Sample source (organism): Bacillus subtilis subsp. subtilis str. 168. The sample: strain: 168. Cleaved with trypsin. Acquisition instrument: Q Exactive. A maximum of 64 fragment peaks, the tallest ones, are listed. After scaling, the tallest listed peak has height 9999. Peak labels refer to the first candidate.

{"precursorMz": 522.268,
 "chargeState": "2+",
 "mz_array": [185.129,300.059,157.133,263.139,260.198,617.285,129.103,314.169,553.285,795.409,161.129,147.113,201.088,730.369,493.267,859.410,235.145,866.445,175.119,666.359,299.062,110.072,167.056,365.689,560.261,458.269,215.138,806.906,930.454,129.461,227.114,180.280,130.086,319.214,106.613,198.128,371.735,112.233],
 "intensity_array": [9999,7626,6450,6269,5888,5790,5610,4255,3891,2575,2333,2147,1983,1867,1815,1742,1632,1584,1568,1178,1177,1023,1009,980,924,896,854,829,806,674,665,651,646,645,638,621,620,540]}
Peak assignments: 175.119 is y_1 +R; 560.261 is y_4 +TM[+15.9949]H; 617.285 is y_5 +G; 730.369 is y_6 +L; 365.689 is y_6²⁺; 859.410 is y_7 +E; 930.454 is y_8 +A; 185.129 is b_2 +IA; 314.169 is b_3 +E; 553.285 is y_5-CH4SO; 795.409 is y_7-CH4SO; 866.445 is y_8-CH4SO; 157.133 is a_2; 110.072 is imm H
Leading candidate: IAELGTM[+15.9949]HR
Match confidence: 99%
Runners-up: none
Modifications: oxidation on M7; Calculated monoisotopic mass: 1042.5230 Da; Explained intensity: 48%; Cleavages seen: 6 of 8; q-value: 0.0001; Organism: Bacillus subtilis